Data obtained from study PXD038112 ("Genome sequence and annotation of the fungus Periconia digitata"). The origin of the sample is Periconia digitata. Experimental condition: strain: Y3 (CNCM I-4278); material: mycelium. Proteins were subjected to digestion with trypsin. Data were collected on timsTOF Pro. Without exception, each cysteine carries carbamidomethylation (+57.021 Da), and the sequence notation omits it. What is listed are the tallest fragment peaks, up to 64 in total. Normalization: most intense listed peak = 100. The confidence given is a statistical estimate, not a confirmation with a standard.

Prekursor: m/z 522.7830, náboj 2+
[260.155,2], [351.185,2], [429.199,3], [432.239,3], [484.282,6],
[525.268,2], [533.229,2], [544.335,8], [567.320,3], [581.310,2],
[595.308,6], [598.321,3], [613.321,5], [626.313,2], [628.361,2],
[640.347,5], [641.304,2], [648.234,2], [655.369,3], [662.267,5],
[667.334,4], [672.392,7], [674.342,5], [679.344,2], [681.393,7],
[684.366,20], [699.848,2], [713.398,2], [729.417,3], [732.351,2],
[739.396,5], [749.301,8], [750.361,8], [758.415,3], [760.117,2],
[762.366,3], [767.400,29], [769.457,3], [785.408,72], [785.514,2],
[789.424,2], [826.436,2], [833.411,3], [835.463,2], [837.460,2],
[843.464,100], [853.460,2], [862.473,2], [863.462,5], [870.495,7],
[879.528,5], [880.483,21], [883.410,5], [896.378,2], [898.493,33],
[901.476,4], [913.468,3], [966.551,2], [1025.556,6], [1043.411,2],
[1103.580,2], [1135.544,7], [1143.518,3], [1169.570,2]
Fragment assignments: 260.16 -> y_2 +IQ, 432.24 -> y_4 +AT, 484.28 -> b_4, 613.32 -> b_5 +E, 684.37 -> b_6 +A, 785.41 -> b_7 +T, 898.49 -> b_8 +I, 595.31 -> b_5-H2O, 667.33 -> b_6-NH3, 767.40 -> b_7-H2O, 880.48 -> b_8-H2O, 870.50 -> a_8
Possible peptides:
#1 KNQLEATIQ, confident
Mods: none; Molecular formula: C44H77N13O16; Calculated monoisotopic mass: 1043.5611 Da; Precursor error: -9.3 ppm; Share of listed intensity explained: 43%; Protein match: Polyadenylate-binding protein (PDIGIT_LOCUS3702, A0A9W4U8A2); Organism: Periconia digitata; Specificity: one end was not made by the enzyme